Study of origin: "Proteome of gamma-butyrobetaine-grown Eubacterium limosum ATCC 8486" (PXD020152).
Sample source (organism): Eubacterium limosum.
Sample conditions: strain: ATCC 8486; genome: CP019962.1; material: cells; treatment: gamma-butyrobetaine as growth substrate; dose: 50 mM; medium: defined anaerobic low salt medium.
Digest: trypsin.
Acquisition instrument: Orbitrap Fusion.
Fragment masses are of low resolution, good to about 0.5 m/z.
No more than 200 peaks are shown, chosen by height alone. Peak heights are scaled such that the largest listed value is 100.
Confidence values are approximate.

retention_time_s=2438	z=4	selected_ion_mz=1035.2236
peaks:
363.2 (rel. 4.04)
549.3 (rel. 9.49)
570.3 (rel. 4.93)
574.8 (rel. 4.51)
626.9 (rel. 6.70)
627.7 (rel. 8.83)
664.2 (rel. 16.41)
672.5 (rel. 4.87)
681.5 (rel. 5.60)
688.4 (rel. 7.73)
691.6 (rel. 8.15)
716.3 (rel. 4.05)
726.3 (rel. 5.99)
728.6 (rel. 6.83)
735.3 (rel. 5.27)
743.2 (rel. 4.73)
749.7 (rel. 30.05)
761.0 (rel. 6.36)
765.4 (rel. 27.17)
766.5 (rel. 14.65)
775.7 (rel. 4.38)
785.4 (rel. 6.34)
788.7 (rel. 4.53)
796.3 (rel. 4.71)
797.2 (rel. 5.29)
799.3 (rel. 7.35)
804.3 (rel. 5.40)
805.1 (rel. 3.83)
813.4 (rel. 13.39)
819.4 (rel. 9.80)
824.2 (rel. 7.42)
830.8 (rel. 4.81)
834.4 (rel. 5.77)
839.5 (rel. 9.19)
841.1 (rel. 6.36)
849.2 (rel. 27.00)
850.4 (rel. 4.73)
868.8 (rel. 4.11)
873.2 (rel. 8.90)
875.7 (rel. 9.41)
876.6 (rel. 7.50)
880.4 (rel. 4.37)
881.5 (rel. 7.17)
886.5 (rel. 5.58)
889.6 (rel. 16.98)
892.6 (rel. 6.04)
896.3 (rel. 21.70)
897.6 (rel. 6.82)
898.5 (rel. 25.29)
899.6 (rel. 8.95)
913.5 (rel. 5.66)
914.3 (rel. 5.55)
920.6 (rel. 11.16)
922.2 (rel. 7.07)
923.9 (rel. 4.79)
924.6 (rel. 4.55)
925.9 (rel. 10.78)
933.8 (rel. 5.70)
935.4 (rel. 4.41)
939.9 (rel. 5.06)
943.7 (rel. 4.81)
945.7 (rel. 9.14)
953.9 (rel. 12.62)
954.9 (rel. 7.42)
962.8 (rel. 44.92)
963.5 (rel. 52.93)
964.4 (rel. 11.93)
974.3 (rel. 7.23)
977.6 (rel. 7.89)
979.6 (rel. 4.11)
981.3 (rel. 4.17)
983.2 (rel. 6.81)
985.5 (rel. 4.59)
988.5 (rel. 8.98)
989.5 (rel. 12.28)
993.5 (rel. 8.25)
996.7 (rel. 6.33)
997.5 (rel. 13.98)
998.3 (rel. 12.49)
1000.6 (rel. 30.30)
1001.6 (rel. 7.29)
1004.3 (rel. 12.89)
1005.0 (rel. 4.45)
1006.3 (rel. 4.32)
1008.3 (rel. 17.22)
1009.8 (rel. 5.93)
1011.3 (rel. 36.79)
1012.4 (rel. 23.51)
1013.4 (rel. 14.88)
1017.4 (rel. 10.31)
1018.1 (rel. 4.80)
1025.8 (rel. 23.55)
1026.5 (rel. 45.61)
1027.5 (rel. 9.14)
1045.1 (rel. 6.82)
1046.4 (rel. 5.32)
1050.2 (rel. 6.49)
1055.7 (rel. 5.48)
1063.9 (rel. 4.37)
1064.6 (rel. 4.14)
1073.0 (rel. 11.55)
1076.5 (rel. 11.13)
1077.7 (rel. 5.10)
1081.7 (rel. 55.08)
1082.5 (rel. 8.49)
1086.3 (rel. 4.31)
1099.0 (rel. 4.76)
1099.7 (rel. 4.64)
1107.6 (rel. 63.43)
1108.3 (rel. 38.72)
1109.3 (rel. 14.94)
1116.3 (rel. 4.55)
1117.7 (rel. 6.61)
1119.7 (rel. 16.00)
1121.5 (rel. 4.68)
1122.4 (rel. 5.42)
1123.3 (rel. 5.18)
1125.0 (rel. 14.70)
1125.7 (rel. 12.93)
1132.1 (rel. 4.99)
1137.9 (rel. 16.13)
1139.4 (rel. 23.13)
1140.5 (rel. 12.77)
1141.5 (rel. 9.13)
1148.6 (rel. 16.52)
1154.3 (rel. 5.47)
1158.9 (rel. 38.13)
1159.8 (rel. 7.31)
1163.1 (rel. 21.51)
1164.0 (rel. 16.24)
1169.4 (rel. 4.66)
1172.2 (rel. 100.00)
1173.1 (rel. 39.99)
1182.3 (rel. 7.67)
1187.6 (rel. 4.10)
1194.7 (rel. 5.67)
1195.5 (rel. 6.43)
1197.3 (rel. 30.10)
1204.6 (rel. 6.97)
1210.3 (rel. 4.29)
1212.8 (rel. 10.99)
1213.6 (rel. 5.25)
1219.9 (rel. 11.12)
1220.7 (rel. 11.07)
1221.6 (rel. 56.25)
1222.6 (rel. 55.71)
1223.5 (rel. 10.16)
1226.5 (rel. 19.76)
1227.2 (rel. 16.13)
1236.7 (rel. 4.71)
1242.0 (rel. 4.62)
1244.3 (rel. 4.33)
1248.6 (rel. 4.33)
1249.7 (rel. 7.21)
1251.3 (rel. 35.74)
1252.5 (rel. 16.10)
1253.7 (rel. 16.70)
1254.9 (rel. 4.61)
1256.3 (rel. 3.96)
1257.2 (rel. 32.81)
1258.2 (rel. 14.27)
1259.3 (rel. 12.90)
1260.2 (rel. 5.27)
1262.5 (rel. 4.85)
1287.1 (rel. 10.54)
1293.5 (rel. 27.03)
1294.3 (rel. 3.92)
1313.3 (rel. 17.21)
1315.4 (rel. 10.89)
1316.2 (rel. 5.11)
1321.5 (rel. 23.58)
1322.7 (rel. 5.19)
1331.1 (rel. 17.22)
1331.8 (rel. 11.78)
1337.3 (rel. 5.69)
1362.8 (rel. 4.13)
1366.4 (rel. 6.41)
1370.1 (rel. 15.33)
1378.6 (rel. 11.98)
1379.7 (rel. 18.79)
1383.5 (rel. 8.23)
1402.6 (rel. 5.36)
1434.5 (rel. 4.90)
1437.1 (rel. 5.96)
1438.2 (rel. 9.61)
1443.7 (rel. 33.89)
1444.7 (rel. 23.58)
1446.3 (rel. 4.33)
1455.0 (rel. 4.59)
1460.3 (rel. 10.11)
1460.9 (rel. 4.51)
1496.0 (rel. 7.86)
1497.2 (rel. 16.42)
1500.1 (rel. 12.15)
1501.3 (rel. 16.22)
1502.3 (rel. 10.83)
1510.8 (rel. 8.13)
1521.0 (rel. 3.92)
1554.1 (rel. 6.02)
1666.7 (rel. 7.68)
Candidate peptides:
#1 IKDGAQDTFGDAYDQAVEYGENLKEQLQDMTDSVTDK (99%)
Modified residues: none
Molecular formula: C175H269N45O69S
Explained intensity: 39%
Observed mass: 4136.865 Da
Order not shown by the fragments: I1-D11, Y19-G20, E21-L23, S33-V34, T35-K37
What each peak is:
363.2  y3
549.3  y5
664.2  y6
749.7  b14^2+
765.4  y7
766.5  y7 M+1
813.4  b15^2+
819.4  y14^2+
896.3  y8
898.5  b17^2+
962.8  b18^2+ or b26^3+
993.5  y9-H2O
997.5  y17^2+ or y26^3+
1000.6  b27^3+
1011.3  y9
1012.4  y9 M+1
1073.0  b20^2+
1081.7  b29^3+
1107.6  y19^2+
1137.9  b21^2+ or y30^3+
1139.4  y10
1140.5  y10 M+1
1148.6  b11
1158.9  b31^3+
1172.2  y20^2+
1197.3  b32^3+
1221.6  y21^2+
1251.3  b23^2+
1252.5  y11
1257.2  y22^2+
1315.4  b24^2+
1321.5  y23^2+
1378.6  y24^2+
1379.7  b25^2+
1443.7  b26^2+
1460.3  y25^2+
1500.1  b27^2+